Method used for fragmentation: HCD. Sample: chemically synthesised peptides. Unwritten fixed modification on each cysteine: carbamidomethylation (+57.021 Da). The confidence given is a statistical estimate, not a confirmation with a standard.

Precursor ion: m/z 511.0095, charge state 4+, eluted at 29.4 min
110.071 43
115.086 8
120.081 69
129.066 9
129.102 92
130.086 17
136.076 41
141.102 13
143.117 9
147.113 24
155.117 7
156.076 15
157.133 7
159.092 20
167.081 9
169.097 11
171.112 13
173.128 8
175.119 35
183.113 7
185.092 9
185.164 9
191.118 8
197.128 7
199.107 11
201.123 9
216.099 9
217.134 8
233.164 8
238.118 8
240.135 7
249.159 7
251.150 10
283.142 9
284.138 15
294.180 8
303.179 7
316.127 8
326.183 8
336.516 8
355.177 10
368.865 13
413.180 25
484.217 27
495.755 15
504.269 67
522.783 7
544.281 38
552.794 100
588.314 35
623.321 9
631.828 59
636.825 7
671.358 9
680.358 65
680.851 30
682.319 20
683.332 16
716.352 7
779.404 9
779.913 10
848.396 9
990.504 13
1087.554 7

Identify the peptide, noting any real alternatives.
APWEPTPSAPPARWGHGAR
Match confidence: firm

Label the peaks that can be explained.
110.071 → imm H
129.066 → int(GA)
141.102 → a2
159.092 → imm W
167.081 → int(PS-H2O)
169.097 → b2
171.112 → int(PT-CO)
175.119 → y1
185.092 → int(PS)
199.107 → int(PT)
284.138 → int(PW)
303.179 → y3
316.127 → int(WE)
336.516 → y9^3
355.177 → b3
368.865 → y10^3
413.180 → int(PWE)
484.217 → b4
495.755 → y9-NH3^2
504.269 → y9^2
544.281 → y10-NH3^2
552.794 → y10^2
588.314 → y11^2
623.321 → y12-NH3^2
631.828 → y12^2
680.358 → y13^2
682.319 → b6
683.332 → y6
779.404 → y15^2
848.396 → b8-H2O
990.504 → y9-NH3
1087.554 → y10-NH3

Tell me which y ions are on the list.
y1, y3, y6, y9, y10, y11, y12, y13 and y15.

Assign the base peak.
mz=552.794; ion=y10^2; description=the last 10 residues (PPARWGHGAR), charge 2+